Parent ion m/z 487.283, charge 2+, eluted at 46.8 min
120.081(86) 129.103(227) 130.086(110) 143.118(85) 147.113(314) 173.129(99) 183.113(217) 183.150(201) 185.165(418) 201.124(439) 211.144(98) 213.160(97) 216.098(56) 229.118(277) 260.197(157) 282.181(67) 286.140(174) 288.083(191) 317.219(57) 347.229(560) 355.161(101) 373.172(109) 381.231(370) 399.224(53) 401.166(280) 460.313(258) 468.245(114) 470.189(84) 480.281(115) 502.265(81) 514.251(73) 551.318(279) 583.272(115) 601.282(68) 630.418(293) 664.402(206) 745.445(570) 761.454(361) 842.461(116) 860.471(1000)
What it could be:
  IDDGLISLK: very high
Modifications: none
Elemental formula: C43H76N10O15
Calculated monoisotopic mass: 972.5492 Da
Cleavages seen: 8 of 8
Protein match: Pyruvate kinase (LOC116300021, A0A6P8I9C5)
Measured neutral mass: 972.551 Da
Specificity: one end was not made by the enzyme
Explained peaks: 129.10 -> y1-H2O+, 130.09 -> y1-NH3+, 147.11 -> y1+, 201.12 -> a2+, 229.12 -> b2+, 260.20 -> y2+, 286.14 -> int. DGL, 288.08 -> int. DDG, 347.23 -> y3+, 373.17 -> a4+, 399.22 -> int. DGLI, 401.17 -> b4+, 460.31 -> y4+, 514.25 -> b5+, 630.42 -> y6+, 745.45 -> y7+, 842.46 -> y8-H2O+, 860.47 -> y8+

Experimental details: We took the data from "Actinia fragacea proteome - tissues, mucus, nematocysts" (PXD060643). Taxonomy: Actinia fragacea. Experimental condition: extract: SDT buffer protein extract, trypsin digest. The sample was digested using trypsin. Fragmentation by HCD; spectra measured on Q Exactive HF.